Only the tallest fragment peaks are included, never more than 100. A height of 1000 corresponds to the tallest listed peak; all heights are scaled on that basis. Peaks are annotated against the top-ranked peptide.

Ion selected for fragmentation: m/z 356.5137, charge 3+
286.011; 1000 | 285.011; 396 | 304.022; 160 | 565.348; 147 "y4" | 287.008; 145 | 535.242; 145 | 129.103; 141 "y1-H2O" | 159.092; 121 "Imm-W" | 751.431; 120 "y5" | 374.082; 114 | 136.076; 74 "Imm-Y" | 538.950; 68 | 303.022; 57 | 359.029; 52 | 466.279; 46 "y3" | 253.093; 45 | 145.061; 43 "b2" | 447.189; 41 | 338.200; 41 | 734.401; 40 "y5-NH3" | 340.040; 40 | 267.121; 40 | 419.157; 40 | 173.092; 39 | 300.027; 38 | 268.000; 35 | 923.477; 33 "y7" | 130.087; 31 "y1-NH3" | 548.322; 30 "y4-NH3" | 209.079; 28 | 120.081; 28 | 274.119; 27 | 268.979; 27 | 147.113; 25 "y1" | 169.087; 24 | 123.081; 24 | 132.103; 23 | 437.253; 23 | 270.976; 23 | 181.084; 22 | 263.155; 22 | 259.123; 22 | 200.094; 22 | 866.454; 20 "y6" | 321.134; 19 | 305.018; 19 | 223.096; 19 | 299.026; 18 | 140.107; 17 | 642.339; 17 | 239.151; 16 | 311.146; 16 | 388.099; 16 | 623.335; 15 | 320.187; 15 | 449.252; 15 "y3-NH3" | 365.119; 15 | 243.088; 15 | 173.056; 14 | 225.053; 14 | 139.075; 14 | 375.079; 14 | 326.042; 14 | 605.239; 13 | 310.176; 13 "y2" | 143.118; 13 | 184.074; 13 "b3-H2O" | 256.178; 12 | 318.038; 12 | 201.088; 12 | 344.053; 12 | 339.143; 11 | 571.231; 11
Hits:
#1 GSGDWVRYK, probability 0.99
Mods: none; Precursor error: -0.3 ppm; Explained intensity: 22%; Backbone bonds with an ion: 7 of 8; Protein: Beta-sarcoglycan (SGCB, Q16585); Observed mass: 1066.519 Da; Order not shown by the fragments: G1-S2

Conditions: Source organism: Homo sapiens. Sample conditions: material: lung tumor tissue; clinical group: non-small cell lung carcinoma; extract: MHC class I immunoprecipitation (W6/32), eluted peptides. Undigested sample; no protease applied. Note that the instrument was orbitrap.